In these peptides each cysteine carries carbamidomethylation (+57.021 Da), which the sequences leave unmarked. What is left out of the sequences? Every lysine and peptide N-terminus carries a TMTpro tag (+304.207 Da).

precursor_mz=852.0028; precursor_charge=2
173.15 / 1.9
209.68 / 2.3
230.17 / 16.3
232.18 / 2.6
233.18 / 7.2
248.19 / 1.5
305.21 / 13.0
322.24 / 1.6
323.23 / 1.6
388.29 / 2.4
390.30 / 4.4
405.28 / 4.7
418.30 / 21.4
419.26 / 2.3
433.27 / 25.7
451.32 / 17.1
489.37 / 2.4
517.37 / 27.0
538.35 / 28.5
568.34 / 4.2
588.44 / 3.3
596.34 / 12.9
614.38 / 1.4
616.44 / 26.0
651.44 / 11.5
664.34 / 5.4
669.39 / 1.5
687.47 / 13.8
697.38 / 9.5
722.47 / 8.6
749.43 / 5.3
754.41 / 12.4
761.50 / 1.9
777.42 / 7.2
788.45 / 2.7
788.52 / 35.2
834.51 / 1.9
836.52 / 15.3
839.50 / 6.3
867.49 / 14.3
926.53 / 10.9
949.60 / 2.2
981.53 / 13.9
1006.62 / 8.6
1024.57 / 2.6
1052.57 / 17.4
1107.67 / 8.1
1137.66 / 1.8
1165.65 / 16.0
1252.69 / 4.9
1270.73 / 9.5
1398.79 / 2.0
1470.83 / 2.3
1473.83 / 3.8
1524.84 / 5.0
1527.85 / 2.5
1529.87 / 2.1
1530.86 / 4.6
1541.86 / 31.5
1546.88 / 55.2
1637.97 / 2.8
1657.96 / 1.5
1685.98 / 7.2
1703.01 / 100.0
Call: QYTGINAISK
Probability correct: 0.99
PTMs: only the fixed ones | Elemental formula: C64[13C]14H129N15[15N]4O22 | Monoisotopic mass: 1701.9911 Da | Precursor mass error: -0.0 ppm | Share of listed intensity explained: 53% | Cleavages seen: 9 of 9 | Taxon: Python bivittatus | Precursor neutral mass: 1701.991 Da | Residues whose order the peaks leave open: none
Explained peaks:
| m/z | ion |
|---|---|
| 451.32 | y1 +K |
| 538.35 | y2 +S |
| 651.44 | y3 +I |
| 722.47 | y4 +A |
| 836.52 | y5 +N |
| 949.60 | y6 +I |
| 1006.62 | y7 +G |
| 1107.67 | y8 +T |
| 1270.73 | y9 +Y |
| 433.27 | b1 +Q |
| 596.34 | b2 +Y |
| 697.38 | b3 +T |
| 754.41 | b4 +G |
| 867.49 | b5 +I |
| 981.53 | b6 +N |
| 1052.57 | b7 +A |
| 1165.65 | b8 +I |
| 1252.69 | b9 +S |
| 405.28 | a1 |
| 568.34 | a2 |
| 669.39 | a3 |
| 839.50 | a5 |
| 1024.57 | a7 |
| 1137.66 | a8 |
| 1703.01 | prec |
| 305.21 | whole tag |

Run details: Sample from Python bivittatus. Recorded for this sample: material: heart ventricle tissue; mixed: pooled feeding timepoints (TMT multiplex). Proteolysis: trypsin. Measurements were performed with Q Exactive HF-X as the instrument. Peaks come from MaxQuant's processed lists, in which most multiply charged fragments are given as 1+.